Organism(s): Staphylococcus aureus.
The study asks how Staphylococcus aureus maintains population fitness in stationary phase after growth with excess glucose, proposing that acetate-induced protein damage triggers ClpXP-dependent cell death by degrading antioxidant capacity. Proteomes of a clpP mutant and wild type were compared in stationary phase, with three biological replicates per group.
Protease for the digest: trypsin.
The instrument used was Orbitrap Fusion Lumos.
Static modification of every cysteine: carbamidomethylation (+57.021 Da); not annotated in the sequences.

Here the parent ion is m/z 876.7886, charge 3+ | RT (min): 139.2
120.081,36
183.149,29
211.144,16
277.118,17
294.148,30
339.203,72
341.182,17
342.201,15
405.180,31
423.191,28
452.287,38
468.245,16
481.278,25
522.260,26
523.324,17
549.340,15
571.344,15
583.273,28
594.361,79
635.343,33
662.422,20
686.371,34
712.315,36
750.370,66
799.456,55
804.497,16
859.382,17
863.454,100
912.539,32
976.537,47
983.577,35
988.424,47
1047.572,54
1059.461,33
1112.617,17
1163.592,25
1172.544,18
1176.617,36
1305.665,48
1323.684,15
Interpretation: AAPIQLPIGAEDEFEAIIDLVEM(ox)K
Reliability: 99%
Alternative assignments: -
Modifications: oxidation on M23
Formula: C118H190N26O39S
Calculated monoisotopic mass: 2627.3404 Da
Intensity explained: 84%
Bond coverage: 13 of 23
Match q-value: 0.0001
Measured neutral mass: 2627.344 Da
Residues whose order the peaks leave open: A1-Q5, P7-I8, G9-D12, F14-E15, M23-K24
Matched peaks:
120.081	Imm-F
183.149	internal PI-CO
211.144	internal PI
277.118	y_2-NH3
294.148	y_2
339.203	internal PIQ
342.201	internal IID
405.180	y_3-H2O
423.191	y_3
452.287	internal PIQL
468.245	internal PIGAE
481.278	b_5
522.260	y_4
549.340	internal PIQLP
571.344	y_5-CH4SO
583.273	internal PIGAED
594.361	b_6
635.343	y_5
662.422	internal PIQLPI
686.371	y_6-CH4SO
750.370	y_6
799.456	y_7-CH4SO
804.497	b_8
863.454	y_7
912.539	y_8-CH4SO
976.537	y_8
983.577	y_9-CH4SO
1047.572	y_9
1112.617	y_10-CH4SO
1176.617	b_12
1305.665	b_13
1323.684	y_11